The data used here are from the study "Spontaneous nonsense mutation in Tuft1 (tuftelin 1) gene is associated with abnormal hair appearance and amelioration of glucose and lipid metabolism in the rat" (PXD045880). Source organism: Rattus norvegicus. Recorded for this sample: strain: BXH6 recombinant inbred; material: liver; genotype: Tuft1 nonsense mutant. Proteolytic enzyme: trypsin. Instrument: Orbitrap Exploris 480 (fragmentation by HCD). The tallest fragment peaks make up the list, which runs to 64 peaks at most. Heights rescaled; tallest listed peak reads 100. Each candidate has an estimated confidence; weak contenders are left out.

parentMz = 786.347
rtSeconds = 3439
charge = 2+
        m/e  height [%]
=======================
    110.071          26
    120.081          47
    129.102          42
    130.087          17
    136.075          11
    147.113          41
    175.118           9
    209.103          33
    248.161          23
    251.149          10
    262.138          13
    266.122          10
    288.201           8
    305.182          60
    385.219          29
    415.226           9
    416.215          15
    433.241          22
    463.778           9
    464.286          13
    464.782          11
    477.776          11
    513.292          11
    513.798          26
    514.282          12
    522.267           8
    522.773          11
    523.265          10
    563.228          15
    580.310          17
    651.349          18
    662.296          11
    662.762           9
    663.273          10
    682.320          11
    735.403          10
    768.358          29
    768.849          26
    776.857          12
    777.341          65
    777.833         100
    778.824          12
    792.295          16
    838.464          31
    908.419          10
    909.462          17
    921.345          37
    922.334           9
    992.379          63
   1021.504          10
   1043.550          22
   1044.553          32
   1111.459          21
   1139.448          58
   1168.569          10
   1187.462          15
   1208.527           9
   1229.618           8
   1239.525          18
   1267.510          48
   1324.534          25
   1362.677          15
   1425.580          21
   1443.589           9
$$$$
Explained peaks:
147.113 y1
248.161 y2
305.182 y3
433.241 y4
580.310 y5
651.349 y6
1187.462 y10
385.219 b3
792.295 b6
921.345 b7
992.379 b8
1139.448 b9
1267.510 b10
1324.534 b11
662.762 b11^2+
1425.580 b12
129.102 y1-H2O
130.087 y1-NH3
415.226 y4-H2O
416.215 y4-NH3
1111.459 a9
777.341 parent-H2O^2+
777.833 parent-NH3^2+
120.081 imm. F
Rank 1: RLDEC[Methylthio]EEAFQGTK, 0.99
Modifications: methylthio (MMTS) blocking on C5 | Molecular formula: C64H102N18O24S2 | Intensity explained: 59% | Precursor neutral mass: 1570.679 Da | Order not shown by the fragments: R1-D3, E4-E6